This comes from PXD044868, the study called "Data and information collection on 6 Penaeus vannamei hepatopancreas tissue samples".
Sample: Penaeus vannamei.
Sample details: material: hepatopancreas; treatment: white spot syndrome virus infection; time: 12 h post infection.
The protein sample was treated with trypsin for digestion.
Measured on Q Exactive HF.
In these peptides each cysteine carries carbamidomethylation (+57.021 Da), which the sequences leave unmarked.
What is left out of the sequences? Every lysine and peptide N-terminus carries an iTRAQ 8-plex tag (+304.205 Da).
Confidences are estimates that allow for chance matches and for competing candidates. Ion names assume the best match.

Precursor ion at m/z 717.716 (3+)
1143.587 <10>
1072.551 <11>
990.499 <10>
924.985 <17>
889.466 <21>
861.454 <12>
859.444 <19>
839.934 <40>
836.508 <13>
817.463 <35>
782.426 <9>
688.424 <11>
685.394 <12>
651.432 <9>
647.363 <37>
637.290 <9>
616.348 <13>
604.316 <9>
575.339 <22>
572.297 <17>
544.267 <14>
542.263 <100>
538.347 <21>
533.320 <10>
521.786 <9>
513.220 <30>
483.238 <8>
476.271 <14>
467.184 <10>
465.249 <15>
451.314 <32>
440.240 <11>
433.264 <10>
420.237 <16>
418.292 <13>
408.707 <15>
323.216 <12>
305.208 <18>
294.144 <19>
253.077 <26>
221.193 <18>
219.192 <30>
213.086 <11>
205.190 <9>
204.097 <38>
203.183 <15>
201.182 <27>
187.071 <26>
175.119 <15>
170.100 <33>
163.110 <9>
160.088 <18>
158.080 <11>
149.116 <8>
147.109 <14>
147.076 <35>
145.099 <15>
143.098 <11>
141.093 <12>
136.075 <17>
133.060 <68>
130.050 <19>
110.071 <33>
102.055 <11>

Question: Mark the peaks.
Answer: 133.060 (y1) | 204.097 (y2) | 476.271 (b2) | 575.339 (b3) | 688.424 (b4) | 817.463 (b5) | 782.426 (b12^2+) | 839.934 (b13^2+) | 889.466 (b14^2+) | 924.985 (b15^2+) | 187.071 (y2-NH3) | 467.184 (int. VHDD) | 102.055 (Imm-E) | 110.071 (Imm-H) | 305.208 (intact tag)

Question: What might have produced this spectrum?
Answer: GNVLEPQGIVHDDVAVAN [99%]

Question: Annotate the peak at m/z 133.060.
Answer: Peak m/z 133.060 -> y1: the last residue (N), charge 1+.

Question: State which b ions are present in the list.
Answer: b2, b3, b4, b5, b12, b13, b14 and b15.